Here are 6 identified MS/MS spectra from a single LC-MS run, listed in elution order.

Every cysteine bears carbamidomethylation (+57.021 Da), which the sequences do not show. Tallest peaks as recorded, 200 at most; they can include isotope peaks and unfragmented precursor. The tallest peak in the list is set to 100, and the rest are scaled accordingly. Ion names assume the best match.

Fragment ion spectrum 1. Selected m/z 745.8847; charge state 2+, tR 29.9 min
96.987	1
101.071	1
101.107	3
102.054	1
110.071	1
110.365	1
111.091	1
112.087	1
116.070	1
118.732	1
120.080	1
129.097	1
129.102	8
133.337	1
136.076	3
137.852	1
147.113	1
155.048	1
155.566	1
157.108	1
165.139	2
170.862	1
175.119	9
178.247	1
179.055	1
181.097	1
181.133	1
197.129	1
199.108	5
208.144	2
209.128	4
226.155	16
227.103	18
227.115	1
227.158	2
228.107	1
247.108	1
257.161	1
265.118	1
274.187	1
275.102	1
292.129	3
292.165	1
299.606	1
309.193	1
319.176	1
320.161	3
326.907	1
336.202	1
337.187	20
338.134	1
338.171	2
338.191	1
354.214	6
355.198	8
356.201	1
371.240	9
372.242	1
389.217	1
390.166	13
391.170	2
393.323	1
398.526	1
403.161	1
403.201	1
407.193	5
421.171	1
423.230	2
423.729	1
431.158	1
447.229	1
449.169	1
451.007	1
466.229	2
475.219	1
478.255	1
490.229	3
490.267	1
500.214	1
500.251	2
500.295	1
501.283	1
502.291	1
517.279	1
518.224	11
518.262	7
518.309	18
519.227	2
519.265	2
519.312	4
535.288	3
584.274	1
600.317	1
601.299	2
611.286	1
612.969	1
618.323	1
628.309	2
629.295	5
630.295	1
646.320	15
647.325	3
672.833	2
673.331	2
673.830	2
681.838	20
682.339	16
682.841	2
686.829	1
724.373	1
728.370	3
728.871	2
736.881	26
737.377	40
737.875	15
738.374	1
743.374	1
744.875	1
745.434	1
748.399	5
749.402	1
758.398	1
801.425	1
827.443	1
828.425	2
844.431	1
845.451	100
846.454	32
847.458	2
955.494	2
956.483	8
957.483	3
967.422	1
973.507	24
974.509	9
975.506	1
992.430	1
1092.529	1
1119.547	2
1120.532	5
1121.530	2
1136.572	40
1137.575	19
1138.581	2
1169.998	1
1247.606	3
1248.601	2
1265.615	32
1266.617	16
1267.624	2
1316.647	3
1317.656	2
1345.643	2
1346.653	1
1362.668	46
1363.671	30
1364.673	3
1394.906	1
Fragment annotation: 175.119 = y1, 274.187 = y2, 371.240 = y3, 518.309 = y4, 748.399 = y6, 845.451 = y7, 423.230 = y7²⁺, 973.507 = y8, 1136.572 = y9, 1265.615 = y10, 1362.668 = y11, 681.838 = y11²⁺, 226.155 = b2, 355.198 = b3, 518.262 = b4, 646.320 = b5, 743.374 = b6, 1120.532 = b9, 1316.647 = b11, 157.108 = y1-H2O, 257.161 = y2-NH3, 354.214 = y3-NH3, 500.295 = y4-H2O, 501.283 = y4-NH3, 827.443 = y7-H2O, 828.425 = y7-NH3, 955.494 = y8-H2O, 956.483 = y8-NH3, 478.255 = y8-H2O²⁺, 1119.547 = y9-NH3, 1247.606 = y10-H2O, 1345.643 = y11-NH3, 672.833 = y11-H2O²⁺, 673.331 = y11-NH3²⁺, 208.144 = b2-H2O, 209.128 = b2-NH3, 337.187 = b3-H2O, 338.171 = b3-NH3, 500.251 = b4-H2O, 628.309 = b5-H2O, 629.295 = b5-NH3, 101.107 = a1, 490.267 = a4, 618.323 = a5, 1092.529 = a9, 736.881 = prec-H2O²⁺, 737.377 = prec-NH3²⁺, 181.097 = int PT-H2O, 197.129 = int PV, 199.108 = int PT, 227.103 = int PE, 292.129 = int YQ, 390.166 = int PEY, 403.161 = int EYQ-H2O, 421.171 = int EYQ, 475.219 = int PTEF, 490.229 = int YQPT, 518.224 = int PEYQ, 101.071 = imm. Q, 102.054 = imm. E, 112.087 = imm. R-NH3, 120.080 = imm. F, 136.076 = imm. Y, 227.158 = b2 M+1, 228.107 = int PE M+1, 338.191 = b3-H2O M+1, 356.201 = b3 M+1, 372.242 = y3 M+1, 391.170 = int PEY M+1, 423.729 = y7²⁺ M+1, 502.291 = y4-NH3 M+1, 519.227 = int PEYQ M+1, 519.265 = b4 M+1, 519.312 = y4 M+1, 630.295 = b5-NH3 M+1, 647.325 = b5 M+1, 673.830 = y11-NH3²⁺ M+1, 682.339 = y11²⁺ M+1, 682.841 = y11²⁺ M+2, 737.875 = prec-NH3²⁺ M+1, 738.374 = prec-NH3²⁺ M+2, 749.402 = y6 M+1, 846.454 = y7 M+1, 847.458 = y7 M+2, 957.483 = y8-NH3 M+1, 974.509 = y8 M+1, 975.506 = y8 M+2, 1121.530 = b9 M+1, 1137.575 = y9 M+1, 1138.581 = y9 M+2, 1248.601 = y10-H2O M+1, 1266.617 = y10 M+1, 1267.624 = y10 M+2, 1317.656 = b11 M+1, 1346.653 = y11-NH3 M+1, 1363.671 = y11 M+1, 1364.673 = y11 M+2
Proposed peptide: KPEYQPTEFPVR [confident, 99%]
Modifications: none | Monoisotopic mass: 1489.7565 Da | Precursor mass error: -1.1 ppm | Order taken from the database: T7-E8

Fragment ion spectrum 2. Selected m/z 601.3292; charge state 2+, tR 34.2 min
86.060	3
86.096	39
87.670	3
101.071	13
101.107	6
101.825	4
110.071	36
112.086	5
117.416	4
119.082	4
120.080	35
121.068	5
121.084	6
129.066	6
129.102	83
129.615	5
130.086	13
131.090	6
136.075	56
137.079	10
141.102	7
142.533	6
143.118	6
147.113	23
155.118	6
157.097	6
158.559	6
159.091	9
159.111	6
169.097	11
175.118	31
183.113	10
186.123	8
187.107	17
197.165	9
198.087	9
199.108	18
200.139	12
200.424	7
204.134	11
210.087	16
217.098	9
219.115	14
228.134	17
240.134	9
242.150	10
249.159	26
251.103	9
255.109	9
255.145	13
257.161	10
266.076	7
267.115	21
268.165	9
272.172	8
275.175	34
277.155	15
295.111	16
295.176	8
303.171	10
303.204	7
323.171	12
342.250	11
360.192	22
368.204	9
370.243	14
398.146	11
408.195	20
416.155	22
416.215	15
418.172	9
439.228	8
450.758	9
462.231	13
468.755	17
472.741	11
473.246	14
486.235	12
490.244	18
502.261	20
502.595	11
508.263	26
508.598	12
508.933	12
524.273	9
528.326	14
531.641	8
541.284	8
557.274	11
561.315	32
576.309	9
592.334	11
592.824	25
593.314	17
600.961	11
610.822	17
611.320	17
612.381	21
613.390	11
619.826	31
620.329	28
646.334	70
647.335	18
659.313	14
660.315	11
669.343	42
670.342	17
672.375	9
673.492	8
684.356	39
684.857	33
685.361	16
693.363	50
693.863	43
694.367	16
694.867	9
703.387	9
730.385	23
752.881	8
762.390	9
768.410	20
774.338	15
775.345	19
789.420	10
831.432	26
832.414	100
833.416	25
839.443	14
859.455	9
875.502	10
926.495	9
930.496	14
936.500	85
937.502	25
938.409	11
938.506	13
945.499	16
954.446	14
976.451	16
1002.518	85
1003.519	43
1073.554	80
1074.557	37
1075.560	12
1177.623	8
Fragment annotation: 175.118 = y1, 272.172 = y2, 490.244 = y4, 646.334 = y6, 832.414 = y7, 945.499 = y8, 1002.518 = y9, 1073.554 = y10, 200.139 = b2, 257.161 = b3, 370.243 = b4, 255.145 = y2-NH3, 408.195 = y7-NH3²⁺, 183.113 = b2-NH3, 240.134 = b3-NH3, 101.107 = a1, 342.250 = a4, 242.150 = int AGL, 86.096 = imm. L/I, 112.086 = imm. R-NH3, 159.091 = imm. W, 647.335 = y6 M+1, 833.416 = y7 M+1, 1003.519 = y9 M+1, 1074.557 = y10 M+1, 1075.560 = y10 M+2
Proposed peptide: KAGLWGVSMPR [confident, 99%]
Modifications: none | Monoisotopic mass: 1200.6437 Da | Precursor mass error: +0.1 ppm | Order taken from the database: G6-V7, S8-M9

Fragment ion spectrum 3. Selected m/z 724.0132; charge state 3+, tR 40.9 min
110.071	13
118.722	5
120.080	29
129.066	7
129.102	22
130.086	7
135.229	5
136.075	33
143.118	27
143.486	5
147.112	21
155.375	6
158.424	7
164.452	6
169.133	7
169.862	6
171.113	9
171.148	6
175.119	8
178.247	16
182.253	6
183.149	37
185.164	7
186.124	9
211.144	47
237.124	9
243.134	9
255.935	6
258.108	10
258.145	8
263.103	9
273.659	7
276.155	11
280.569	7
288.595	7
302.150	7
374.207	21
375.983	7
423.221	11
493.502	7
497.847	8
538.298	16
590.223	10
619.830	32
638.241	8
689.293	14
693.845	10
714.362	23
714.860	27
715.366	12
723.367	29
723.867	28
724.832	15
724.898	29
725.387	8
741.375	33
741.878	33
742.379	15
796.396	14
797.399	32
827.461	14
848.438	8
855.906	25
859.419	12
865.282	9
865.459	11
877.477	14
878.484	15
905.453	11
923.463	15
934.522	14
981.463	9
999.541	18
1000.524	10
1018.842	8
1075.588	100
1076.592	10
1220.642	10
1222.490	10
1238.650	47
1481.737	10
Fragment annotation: 147.112 = y1, 923.463 = y8, 1481.737 = y13, 741.375 = y13²⁺, 129.066 = b2, 258.108 = b3, 590.223 = b6, 689.293 = b7, 129.102 = y1-H2O, 130.086 = y1-NH3, 905.453 = y8-H2O, 120.080 = imm. F, 741.878 = y13²⁺ M+1, 742.379 = y13²⁺ M+2
Proposed peptide: AGEM(+15.99)ANVPVTFNPTKDGMFK [fairly confident, 90%]
Modifications: oxidation on M4 | Monoisotopic mass: 2169.0235 Da | Precursor mass error: -2.6 ppm | Order taken from the database: A1-G2, M4-N6, P8-N12, P13-F19

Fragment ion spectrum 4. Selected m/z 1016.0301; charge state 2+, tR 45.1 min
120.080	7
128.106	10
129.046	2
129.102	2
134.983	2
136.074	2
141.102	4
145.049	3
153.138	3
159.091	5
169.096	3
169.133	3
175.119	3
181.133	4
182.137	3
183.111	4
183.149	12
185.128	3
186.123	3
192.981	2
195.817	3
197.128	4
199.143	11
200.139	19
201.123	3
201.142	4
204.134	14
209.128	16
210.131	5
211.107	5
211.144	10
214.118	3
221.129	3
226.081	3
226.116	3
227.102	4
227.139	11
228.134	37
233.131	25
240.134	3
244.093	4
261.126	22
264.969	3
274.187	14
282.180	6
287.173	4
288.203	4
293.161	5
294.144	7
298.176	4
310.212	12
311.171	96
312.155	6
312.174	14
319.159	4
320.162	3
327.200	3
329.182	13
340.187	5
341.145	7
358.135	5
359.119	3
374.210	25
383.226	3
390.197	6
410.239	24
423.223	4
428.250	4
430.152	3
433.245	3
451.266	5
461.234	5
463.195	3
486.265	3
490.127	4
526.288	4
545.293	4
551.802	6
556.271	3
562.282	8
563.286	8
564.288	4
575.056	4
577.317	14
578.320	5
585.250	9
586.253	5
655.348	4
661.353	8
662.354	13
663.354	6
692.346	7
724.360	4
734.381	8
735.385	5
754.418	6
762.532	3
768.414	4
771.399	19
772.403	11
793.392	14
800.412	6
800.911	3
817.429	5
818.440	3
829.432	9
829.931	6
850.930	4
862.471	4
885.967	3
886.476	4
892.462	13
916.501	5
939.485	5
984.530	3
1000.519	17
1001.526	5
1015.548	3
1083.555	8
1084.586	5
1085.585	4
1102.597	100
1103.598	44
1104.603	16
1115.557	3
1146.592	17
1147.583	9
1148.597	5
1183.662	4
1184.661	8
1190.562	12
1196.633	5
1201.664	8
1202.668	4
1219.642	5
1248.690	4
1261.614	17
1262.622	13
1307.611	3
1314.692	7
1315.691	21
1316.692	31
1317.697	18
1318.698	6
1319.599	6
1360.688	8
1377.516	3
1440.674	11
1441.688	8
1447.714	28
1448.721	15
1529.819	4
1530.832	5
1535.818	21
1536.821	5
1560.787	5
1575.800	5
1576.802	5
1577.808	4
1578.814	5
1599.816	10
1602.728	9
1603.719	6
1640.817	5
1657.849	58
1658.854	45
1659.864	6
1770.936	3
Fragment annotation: 175.119 = y1, 451.266 = y3, 817.429 = y6, 916.501 = y7, 1146.592 = y9, 1261.614 = y10, 1360.688 = y11, 1447.714 = y12, 724.360 = y12²⁺, 1560.787 = y13, 1657.849 = y14, 829.432 = y14²⁺, 1770.936 = y15, 885.967 = y15²⁺, 261.126 = b2, 374.210 = b3, 1115.557 = b10, 1315.691 = b12, 800.412 = y6-NH3, 1000.519 = y8-NH3, 1640.817 = y14-NH3, 197.128 = b2-CH4SO, 310.212 = b3-CH4SO, 1196.633 = b11-H2O, 233.131 = a2, 298.176 = int PIS, 311.171 = int VTQ-H2O, 329.182 = int VTQ, 136.074 = imm. Y, 312.174 = int VTQ-H2O M+1, 818.440 = y6 M+1, 829.931 = y14²⁺ M+1, 886.476 = y15²⁺ M+1, 1001.526 = y8-NH3 M+1, 1262.622 = y10 M+1, 1316.692 = b12 M+1, 1317.697 = b12 M+2, 1318.698 = b12 M+3, 1448.721 = y12 M+1, 1658.854 = y14 M+1, 1659.864 = y14 M+2
Proposed peptide: M(+15.99)ILPISVDETVTQHIYR [confident, 98%]
Modifications: oxidation on M1 | Monoisotopic mass: 2030.0507 Da | Precursor mass error: -2.5 ppm | Order taken from the database: M1-I2, E9-T10, Q13-H14, I15-Y16

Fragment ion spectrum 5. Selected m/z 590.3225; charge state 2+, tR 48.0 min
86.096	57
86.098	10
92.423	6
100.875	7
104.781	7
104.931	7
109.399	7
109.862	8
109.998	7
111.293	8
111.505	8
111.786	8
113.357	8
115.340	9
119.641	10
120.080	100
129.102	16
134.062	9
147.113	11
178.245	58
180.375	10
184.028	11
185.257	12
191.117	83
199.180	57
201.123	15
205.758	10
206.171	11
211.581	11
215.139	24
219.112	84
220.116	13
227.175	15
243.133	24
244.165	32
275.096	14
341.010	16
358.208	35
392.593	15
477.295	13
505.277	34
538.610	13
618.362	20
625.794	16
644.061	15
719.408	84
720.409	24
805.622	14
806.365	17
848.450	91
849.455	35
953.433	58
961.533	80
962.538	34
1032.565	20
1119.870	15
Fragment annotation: 147.113 = y1, 244.165 = y2, 358.208 = y3, 505.277 = y4, 618.362 = y5, 719.408 = y6, 848.450 = y7, 961.533 = y8, 1032.565 = y9, 219.112 = b2, 129.102 = y1-H2O, 191.117 = a2, 215.139 = int TI, 243.133 = int LE, 86.096 = imm. L/I, 120.080 = imm. F, 220.116 = b2 M+1, 720.409 = y6 M+1, 849.455 = y7 M+1, 962.538 = y8 M+1
Proposed peptide: FALETIFNPK [confident, 99%]
Modifications: none | Monoisotopic mass: 1178.6336 Da | Precursor mass error: -2.6 ppm | Order taken from the database: none

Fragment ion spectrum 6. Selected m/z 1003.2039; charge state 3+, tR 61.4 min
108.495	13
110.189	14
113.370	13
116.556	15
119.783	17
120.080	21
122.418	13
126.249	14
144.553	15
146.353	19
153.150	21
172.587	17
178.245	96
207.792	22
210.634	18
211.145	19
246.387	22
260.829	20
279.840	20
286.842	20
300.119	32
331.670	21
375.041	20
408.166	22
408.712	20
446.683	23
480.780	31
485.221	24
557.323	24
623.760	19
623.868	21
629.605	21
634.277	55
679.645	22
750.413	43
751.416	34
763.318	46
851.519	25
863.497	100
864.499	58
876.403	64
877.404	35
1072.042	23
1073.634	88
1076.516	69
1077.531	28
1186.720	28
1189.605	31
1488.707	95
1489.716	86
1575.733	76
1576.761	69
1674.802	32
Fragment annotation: 634.277 = y6, 763.318 = y7, 876.403 = y8, 1076.516 = y10, 1189.605 = y11, 1488.707 = y14, 1575.733 = y15, 1674.802 = y16, 750.413 = b7, 863.497 = b8, 480.780 = b9²⁺, 1073.634 = b10, 1186.720 = b11, 211.145 = int IP, 300.119 = int PSD, 120.080 = imm. F, 751.416 = b7 M+1, 864.499 = b8 M+1, 877.404 = y8 M+1, 1489.716 = y14 M+1
Proposed peptide: LSEHIGLIPLIFVSPSDISIIEGGSEER [fairly confident, 90%]
Modifications: none | Monoisotopic mass: 3006.5914 Da | Precursor mass error: -0.5 ppm | Order taken from the database: L1-L7, P15-D17, S19-I20, G23-R28

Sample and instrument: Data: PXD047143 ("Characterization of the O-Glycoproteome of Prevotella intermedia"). Source organism: Prevotella intermedia ATCC 25611 = DSM 20706. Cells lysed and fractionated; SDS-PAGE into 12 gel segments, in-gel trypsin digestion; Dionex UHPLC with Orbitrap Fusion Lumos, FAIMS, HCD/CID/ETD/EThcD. Conditions of this sample: strain: ATCC 25611. Peptides were generated by digestion with trypsin. What were the spectra measured on? Orbitrap Fusion Lumos.